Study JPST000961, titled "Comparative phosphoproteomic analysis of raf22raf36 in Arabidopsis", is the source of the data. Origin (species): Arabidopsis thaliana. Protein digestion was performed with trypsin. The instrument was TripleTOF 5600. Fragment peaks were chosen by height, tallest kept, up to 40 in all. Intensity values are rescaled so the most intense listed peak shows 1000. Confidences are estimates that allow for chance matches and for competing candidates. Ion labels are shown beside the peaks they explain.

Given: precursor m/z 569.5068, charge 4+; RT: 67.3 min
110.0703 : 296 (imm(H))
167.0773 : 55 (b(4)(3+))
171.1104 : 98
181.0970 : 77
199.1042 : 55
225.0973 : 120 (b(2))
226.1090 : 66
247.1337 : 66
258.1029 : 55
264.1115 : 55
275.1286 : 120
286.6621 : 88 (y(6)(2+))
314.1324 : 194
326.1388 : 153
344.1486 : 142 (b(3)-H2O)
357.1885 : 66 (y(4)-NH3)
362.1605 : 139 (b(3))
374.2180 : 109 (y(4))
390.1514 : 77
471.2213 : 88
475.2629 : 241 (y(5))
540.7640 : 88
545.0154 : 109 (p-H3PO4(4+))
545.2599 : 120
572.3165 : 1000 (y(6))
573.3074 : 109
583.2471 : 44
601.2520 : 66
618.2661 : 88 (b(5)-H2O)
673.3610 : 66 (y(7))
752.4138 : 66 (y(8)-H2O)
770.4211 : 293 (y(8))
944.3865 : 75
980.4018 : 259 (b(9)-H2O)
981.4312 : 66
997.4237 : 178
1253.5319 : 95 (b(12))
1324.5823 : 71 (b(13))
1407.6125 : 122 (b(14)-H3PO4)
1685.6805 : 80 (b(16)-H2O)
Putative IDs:
1. HSHHHSSSTPSAAT[Phospho]PTPTAGAR [0.75]